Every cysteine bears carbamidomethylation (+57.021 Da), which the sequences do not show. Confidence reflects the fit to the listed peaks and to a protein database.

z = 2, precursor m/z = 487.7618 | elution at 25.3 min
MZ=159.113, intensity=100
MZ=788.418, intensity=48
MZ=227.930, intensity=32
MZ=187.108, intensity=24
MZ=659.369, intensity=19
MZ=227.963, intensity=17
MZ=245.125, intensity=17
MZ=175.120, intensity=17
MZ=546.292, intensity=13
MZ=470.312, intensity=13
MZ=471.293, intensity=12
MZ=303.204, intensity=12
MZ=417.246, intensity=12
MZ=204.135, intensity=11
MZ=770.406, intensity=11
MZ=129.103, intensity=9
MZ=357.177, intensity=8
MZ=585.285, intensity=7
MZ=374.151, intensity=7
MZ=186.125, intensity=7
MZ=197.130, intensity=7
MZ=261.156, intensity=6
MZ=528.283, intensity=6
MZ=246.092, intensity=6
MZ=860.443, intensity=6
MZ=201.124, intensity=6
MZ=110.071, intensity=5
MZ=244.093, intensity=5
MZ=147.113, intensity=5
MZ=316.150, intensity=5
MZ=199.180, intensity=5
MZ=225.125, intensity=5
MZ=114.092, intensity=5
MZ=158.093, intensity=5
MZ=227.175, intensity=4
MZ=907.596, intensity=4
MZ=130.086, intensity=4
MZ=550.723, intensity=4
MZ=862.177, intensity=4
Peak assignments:
- 129.10: y1-H2O
- 130.09: y1-NH3
- 147.11: y1
- 159.11: a2
- 186.13: y2-H2O
- 187.11: b2
- 204.14: y2
- 244.09: internal EN
- 303.20: y3
- 316.15: b3
- 357.18: internal LEN
- 417.25: y4
- 528.28: y5-H2O
- 546.29: y5
- 659.37: y6
- 770.41: y7-H2O
- 788.42: y7
Proposed peptide: SVELENVGK
Estimated confidence: 99%
Alternative assignments: nothing close
Calculated mass: 973.5080 Da
Precursor error: +1.0 ppm
Matched intensity: 61%
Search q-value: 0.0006
Neutral mass: 973.509 Da

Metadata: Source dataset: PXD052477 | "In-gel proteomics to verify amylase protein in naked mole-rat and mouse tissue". Organisms in this study: Mus musculus and Heterocephalus glaber. The sample: extract: in-gel tryptic digest. Enzyme used for proteolysis: trypsin. Note that the data were acquired on Orbitrap Exploris 480 with HCD fragmentation.